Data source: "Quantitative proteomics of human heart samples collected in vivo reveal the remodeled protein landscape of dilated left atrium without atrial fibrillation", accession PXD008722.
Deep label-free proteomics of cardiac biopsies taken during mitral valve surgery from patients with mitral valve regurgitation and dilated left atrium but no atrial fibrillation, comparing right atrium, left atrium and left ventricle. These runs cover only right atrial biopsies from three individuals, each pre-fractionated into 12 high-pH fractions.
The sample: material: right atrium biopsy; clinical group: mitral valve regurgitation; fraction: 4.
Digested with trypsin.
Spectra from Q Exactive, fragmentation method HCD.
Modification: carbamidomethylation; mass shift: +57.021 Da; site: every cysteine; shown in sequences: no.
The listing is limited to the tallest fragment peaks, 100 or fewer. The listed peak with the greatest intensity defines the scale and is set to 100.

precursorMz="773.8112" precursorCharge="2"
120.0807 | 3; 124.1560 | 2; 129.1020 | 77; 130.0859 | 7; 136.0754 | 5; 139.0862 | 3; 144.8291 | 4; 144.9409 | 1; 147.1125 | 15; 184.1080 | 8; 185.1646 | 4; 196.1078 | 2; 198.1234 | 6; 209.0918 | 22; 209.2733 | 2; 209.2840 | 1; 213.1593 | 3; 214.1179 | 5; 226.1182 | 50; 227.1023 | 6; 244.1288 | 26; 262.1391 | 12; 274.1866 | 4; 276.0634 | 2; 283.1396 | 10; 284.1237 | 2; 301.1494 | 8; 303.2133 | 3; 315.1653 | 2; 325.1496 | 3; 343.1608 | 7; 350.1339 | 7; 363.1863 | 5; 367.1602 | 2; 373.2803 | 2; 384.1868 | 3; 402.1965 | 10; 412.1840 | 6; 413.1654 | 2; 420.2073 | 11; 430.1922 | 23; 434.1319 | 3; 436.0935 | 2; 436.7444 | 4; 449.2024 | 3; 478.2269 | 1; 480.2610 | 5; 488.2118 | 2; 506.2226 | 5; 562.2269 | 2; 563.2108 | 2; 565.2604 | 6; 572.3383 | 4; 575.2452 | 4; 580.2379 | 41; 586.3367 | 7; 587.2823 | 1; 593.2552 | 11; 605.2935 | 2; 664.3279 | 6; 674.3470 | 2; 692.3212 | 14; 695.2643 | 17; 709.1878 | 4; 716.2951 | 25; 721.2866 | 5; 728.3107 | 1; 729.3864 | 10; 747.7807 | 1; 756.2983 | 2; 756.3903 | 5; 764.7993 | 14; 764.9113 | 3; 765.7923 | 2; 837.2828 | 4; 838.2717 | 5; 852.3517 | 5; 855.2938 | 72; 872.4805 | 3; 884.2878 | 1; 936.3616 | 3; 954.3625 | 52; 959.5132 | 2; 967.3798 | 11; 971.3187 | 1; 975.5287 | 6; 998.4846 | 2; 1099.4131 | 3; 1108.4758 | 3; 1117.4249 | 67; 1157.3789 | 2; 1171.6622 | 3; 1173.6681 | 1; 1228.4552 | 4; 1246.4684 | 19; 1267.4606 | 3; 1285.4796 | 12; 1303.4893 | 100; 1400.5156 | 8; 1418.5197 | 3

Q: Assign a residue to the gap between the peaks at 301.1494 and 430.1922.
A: The gap amounts to 129.0428; the matching residue is glutamate (E) at residue mass 129.0426.

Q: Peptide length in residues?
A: Length: 13 residues.

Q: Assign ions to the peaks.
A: 147.11 = y_1; 262.14 = y_2; 363.19 = y_3; 420.21 = y_4; 580.24 = y_5; 695.26 = y_6; 855.29 = y_7; 954.36 = y_8; 1117.42 = y_9; 1246.47 = y_10; 1303.49 = y_11; 716.30 = y_12²⁺; 244.13 = b_2; 301.15 = b_3; 430.19 = b_4; 593.26 = b_5; 692.32 = b_6; 852.35 = b_7; 967.38 = b_8; 1285.48 = b_11; 1400.52 = b_12; 129.10 = y_1-H2O; 130.09 = y_1-NH3; 402.20 = y_4-H2O; 562.23 = y_5-H2O; 563.21 = y_5-NH3; 837.28 = y_7-H2O; 838.27 = y_7-NH3; 1099.41 = y_9-H2O; 1228.46 = y_10-H2O; 226.12 = b_2-H2O; 227.10 = b_2-NH3; 283.14 = b_3-H2O; 284.12 = b_3-NH3; 412.18 = b_4-H2O; 413.17 = b_4-NH3; 575.25 = b_5-H2O; 1267.46 = b_11-H2O; 565.26 = a_5; 664.33 = a_6; 764.80 = p-H2O²⁺; 276.06 = internal CD; 315.17 = internal KGE; 350.13 = internal GEY; 434.13 = internal DCGT; 436.09 = internal CDC; 449.20 = internal GEYV; 478.23 = internal KGEY; 136.08 = immonium Y

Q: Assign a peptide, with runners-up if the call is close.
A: DKGEYVCDCGTDK (confidence 99%)

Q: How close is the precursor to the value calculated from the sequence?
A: Calculation gives m/z 773.8111, hence an error of +0.2 ppm.